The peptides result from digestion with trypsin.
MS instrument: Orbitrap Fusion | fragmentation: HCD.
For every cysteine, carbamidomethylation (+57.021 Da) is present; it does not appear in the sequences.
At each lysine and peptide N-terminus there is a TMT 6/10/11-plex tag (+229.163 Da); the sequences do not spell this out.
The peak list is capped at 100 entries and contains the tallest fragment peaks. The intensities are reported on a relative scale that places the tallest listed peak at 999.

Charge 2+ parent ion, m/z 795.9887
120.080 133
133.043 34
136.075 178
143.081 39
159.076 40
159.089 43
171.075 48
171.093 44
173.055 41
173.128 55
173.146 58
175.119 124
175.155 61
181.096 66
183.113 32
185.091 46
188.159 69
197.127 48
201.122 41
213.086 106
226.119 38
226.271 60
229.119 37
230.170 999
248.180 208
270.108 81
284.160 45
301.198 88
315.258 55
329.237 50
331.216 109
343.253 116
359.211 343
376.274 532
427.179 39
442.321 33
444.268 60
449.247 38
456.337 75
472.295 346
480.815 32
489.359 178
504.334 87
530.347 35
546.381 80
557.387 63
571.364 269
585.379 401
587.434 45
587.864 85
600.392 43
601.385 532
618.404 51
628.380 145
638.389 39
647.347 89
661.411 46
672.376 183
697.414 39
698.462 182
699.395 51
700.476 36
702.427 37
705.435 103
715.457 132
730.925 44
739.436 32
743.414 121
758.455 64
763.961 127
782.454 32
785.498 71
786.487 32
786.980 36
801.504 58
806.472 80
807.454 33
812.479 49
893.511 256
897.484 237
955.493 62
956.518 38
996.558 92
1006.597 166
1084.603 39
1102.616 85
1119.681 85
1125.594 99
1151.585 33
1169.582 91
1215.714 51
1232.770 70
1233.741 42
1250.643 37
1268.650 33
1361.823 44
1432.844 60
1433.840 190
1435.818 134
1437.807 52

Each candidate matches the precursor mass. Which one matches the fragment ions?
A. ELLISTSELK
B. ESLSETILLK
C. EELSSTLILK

A fits best.

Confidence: firm
Fragment ions: 230.170 cleaved tag; 376.274 y1; 585.379 b3; 472.295 b2; 359.211 b1; 893.511 y6; 698.462 b4; 489.359 y2; 1006.597 y7; 331.216 a1; 705.435 y4; 1119.681 y8; 1102.616 b8; 806.472 y5; 785.498 b5; 1232.770 y9; 557.387 a3; 618.404 y3; 600.392 y3-H2O; 1084.603 b8-H2O; 786.980 precursor-H2O²⁺